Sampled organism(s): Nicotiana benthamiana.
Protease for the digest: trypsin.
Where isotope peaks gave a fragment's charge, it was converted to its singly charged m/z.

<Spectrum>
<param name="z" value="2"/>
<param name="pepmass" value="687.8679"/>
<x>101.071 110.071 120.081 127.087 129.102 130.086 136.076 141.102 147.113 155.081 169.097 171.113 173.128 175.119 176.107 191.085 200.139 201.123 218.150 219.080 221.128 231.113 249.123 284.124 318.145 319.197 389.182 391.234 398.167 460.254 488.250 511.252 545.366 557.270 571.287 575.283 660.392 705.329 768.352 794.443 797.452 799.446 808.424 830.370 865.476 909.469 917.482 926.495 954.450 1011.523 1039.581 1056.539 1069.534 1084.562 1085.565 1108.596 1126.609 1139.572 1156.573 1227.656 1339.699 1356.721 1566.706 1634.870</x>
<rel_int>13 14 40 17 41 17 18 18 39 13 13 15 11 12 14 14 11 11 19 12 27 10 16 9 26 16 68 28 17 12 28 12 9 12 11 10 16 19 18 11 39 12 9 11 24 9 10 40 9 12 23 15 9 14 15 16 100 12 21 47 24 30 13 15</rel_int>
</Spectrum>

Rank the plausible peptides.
{"FTSLEHDLLTAK": "99%"}

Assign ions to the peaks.
y10 at 1126.609 | y11 at 1227.656 | y1-H2O at 129.102 | y8 at 926.495 | imm(F) at 120.081 | y1 at 147.113 | y7 at 797.452 | a2 at 221.128 | b3-H2O at 318.145 | y9 at 1039.581 | y2 at 218.150 | y1-NH3 at 130.086 | y10-H2O at 1108.596 | y3 at 319.197 | y6 at 660.392 | b2 at 249.123 | b9 at 1056.539 | imm(H) at 110.071 | b10-H2O at 1139.572 | y2-NH3 at 201.123 | b7 at 830.370 | y2-H2O at 200.139 | b2-H2O at 231.113 | y5 at 545.366 | y8-NH3 at 909.469

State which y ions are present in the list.
y1, y2, y3, y5, y6, y7, y8, y9, y10 and y11.

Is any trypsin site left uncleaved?
Missed cleavages: none.